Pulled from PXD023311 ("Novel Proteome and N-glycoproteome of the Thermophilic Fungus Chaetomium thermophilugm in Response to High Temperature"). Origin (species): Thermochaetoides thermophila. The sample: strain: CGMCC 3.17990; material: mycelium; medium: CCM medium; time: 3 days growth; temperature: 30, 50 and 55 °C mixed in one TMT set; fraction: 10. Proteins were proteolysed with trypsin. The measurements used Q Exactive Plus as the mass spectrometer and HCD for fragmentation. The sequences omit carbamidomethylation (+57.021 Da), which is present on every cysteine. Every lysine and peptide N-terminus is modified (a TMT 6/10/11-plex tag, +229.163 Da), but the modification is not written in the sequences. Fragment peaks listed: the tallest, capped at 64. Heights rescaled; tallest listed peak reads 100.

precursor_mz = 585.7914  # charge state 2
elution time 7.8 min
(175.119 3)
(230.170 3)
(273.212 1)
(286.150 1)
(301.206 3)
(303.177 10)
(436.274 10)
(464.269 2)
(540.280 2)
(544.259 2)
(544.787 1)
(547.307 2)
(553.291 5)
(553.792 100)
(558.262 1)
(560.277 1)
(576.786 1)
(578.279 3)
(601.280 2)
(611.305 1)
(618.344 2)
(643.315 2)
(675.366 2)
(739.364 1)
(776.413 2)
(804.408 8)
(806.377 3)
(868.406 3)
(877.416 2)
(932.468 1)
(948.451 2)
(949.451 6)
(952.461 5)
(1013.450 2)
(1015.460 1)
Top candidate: AYM[+15.9949]AGEQR [99%]
Modifications: oxidation on M3 | Calculated mass: 1169.5702 Da | Error: -1.7 ppm | Matched intensity: 82% | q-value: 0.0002 | Source protein: NmrA-like domain-containing protein (CTHT_0072310, G0SFV9) | Location: 253-260 | Protein's organism: Chaetomium thermophilum | Stretches of unproven order: A4-G5
Matched peaks:
- 175.119: y1
- 230.170: whole tag
- 273.212: a1
- 286.150: y2-NH3
- 301.206: b1
- 303.177: y2
- 436.274: a2
- 464.269: b2
- 547.307: b3-CH4SO
- 553.792: parent-CH4SO++
- 560.277: y5
- 576.786: parent-H2O++
- 611.305: b3
- 618.344: b4-CH4SO
- 643.315: y6-CH4SO
- 675.366: b5-CH4SO
- 739.364: b5
- 804.408: b6-CH4SO
- 806.377: y7-CH4SO
- 868.406: b6
- 932.468: b7-CH4SO